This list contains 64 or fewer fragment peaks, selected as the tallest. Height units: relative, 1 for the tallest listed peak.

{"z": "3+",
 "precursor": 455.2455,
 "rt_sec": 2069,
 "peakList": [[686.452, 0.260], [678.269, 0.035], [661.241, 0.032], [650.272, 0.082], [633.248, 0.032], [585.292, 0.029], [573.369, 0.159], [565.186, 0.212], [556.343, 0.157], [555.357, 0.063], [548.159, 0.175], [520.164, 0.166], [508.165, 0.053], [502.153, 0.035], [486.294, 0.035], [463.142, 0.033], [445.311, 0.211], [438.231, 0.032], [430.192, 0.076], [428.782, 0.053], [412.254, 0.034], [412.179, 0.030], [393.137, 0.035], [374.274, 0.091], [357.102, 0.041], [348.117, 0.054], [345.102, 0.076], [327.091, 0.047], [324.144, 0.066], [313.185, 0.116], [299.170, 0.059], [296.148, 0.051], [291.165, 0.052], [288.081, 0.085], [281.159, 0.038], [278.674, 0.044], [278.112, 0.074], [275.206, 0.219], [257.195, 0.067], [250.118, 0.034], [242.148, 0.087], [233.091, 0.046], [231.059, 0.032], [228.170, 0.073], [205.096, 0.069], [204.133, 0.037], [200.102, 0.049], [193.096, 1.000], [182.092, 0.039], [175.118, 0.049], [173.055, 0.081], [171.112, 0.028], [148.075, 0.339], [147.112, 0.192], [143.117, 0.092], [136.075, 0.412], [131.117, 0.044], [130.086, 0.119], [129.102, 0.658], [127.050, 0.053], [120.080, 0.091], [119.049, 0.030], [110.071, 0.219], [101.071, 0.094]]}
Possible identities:
- [Carbamidomethyl]-YGDDGILQAVKK, 75%
- anything else, 25%
Observed mass: 1362.715 Da
Ion assignments:
| m/z | ion |
|---|---|
| 101.071 | Q immonium |
| 129.102 | y1-H2O |
| 130.086 | y1-NH3 |
| 136.075 | Y immonium |
| 143.117 | internal-GI-CO |
| 147.112 | y1 |
| 171.112 | internal-GI |
| 173.055 | internal-GD |
| 193.096 | a1 |
| 200.102 | internal-QA |
| 228.170 | internal-VK |
| 231.059 | internal-DD |
| 242.148 | internal-LQ |
| 250.118 | a2 |
| 257.195 | y2-H2O |
| 275.206 | y2 |
| 278.112 | b2 |
| 278.674 | y5-NH3²⁺ |
| 288.081 | internal-GDD |
| 299.170 | internal-QAV |
| 313.185 | internal-LQA |
| 345.102 | internal-GDDG |
| 374.274 | y3 |
| 393.137 | b3 |
| 412.254 | internal-GILQ |
| 428.782 | y8²⁺ |
| 445.311 | y4 |
| 486.294 | y9²⁺ |
| 508.165 | b4 |
| 556.343 | y5-NH3 |
| 565.186 | b5 |
| 573.369 | y5 |
| 650.272 | a6 |
| 678.269 | b6 |
| 686.452 | y6 |

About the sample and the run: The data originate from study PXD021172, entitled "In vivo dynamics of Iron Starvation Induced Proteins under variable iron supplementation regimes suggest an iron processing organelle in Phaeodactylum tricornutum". Source species: Phaeodactylum tricornutum. Recorded for this sample: material: cells. Protease used: trypsin. Which instrument? Q Exactive Plus.